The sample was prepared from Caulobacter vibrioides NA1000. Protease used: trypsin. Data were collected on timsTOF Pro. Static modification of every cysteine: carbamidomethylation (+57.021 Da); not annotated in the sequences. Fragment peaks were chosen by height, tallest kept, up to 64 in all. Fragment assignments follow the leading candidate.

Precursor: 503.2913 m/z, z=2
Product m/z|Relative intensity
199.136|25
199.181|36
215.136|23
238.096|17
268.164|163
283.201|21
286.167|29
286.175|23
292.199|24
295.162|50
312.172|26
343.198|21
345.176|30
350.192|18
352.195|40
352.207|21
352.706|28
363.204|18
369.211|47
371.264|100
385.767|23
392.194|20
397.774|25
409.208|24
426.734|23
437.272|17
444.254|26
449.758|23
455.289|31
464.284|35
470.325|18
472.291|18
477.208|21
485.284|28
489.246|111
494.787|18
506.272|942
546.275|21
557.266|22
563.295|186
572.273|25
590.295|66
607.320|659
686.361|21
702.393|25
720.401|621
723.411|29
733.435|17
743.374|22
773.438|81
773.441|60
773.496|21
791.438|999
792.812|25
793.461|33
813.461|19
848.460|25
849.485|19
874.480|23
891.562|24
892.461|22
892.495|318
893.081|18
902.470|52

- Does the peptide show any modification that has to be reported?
  No.

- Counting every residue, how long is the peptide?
  It has 9 residues.

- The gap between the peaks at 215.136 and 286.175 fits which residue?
  The gap is 71.039, which matches alanine (A), residue mass 71.037.

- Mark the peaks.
  506.272 [y4], 607.320 [y5 +T], 720.401 [y6 +L], 791.438 [y7 +A], 892.495 [y8 +T], 215.136 [b2 +LT], 286.175 [b3 +A], 392.194 [y3-NH3], 489.246 [y4-NH3], 590.295 [y5-NH3], 295.162 [y5-H2O(2+)], 702.393 [y6-H2O], 352.195 [y6-NH3(2+)], 773.438 [y7-H2O], 874.480 [y8-H2O], 268.164 [b3-H2O], 813.461 [b8-H2O]

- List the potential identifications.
  1) LTALTPSFR - very strong

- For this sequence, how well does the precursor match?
  The calculated m/z comes out at 503.2900, for an error of +2.5 ppm.